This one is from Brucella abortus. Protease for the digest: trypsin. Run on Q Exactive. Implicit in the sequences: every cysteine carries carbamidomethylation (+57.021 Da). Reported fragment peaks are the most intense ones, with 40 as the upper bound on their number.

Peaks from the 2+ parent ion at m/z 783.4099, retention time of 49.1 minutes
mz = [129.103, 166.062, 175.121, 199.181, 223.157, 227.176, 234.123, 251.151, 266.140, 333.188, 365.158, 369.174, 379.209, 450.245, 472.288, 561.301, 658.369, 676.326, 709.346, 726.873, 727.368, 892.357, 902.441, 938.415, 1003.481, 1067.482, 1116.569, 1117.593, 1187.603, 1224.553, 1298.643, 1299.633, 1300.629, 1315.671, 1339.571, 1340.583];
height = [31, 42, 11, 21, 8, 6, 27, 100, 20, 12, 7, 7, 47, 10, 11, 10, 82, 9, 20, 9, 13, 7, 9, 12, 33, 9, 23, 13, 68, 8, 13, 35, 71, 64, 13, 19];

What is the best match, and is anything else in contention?
1. IHQALTEDWPLSR - very high, 99%

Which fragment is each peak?
y1 at 175.12, a2 at 223.16, b2 at 251.15, b3 at 379.21, b4 at 450.25, y4 at 472.29, y5 at 658.37, y12++ at 726.87, y12++ isotope at 727.37, y7 at 902.44, y8 at 1003.48, y9 at 1116.57, y10 at 1187.60, y11-NH3 at 1298.64, y11 at 1315.67

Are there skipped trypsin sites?
No missed sites.

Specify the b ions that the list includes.
b2, b3 and b4.

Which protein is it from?
Transcription antitermination protein NusB (nusB, Q57DY0), residues 88 to 100.

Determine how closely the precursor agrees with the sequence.
The mass error is +3.5 ppm, as the calculated m/z is 783.4072.